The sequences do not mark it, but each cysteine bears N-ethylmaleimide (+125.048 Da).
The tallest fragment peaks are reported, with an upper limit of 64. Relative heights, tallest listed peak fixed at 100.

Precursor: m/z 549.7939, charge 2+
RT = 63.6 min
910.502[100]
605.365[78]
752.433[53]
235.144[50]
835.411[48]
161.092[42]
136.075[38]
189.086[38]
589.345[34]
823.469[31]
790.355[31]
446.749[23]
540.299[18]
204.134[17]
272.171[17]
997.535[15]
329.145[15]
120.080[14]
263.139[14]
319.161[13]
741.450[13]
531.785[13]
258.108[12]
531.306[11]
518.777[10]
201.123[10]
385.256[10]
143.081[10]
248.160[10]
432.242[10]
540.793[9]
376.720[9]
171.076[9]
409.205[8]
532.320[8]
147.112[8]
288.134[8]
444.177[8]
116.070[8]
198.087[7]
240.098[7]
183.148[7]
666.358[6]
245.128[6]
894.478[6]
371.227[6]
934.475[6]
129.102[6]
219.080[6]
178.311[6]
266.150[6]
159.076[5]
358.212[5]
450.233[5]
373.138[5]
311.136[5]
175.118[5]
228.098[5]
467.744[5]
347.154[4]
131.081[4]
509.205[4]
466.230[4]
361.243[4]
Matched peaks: 147.112 -> y1+, 248.160 -> y2+, 361.243 -> y3+, 605.365 -> y5+, 752.433 -> y6+, 376.720 -> y6++, 823.469 -> y7+, 910.502 -> y8+, 997.535 -> y9+, 189.086 -> b2+, 347.154 -> b4+, 129.102 -> y1-H2O+, 446.749 -> y8-H2O++, 171.076 -> b2-H2O+, 258.108 -> b3-H2O+, 329.145 -> b4-H2O+, 161.092 -> a2+, 319.161 -> a4+, 540.793 -> precursor-H2O++, 131.081 -> int(SA-CO), 159.076 -> int(SA), 245.128 -> int(FP), 358.212 -> int(PFI), 120.080 -> imm(F)
Candidates:
  TSSAFPFITK - 99%
Modified residues: none
Elemental formula: C52H79N11O15
Calculated mass: 1097.5757 Da
Precursor error: -2.2 ppm
Explained intensity: 51%
Bonds covered: 8 of 9
Measured neutral mass: 1097.573 Da
Residues whose order the peaks leave open: P6-F7

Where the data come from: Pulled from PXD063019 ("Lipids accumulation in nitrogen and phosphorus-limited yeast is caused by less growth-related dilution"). Species in the dataset: Yarrowia lipolytica and Rhodotorula toruloides. Sample conditions: strain: IFO0880; material: cells; method: label-free data-dependent acquisition, Orbitrap Fusion Lumos. Digested with trypsin. Note that fragmentation was by HCD.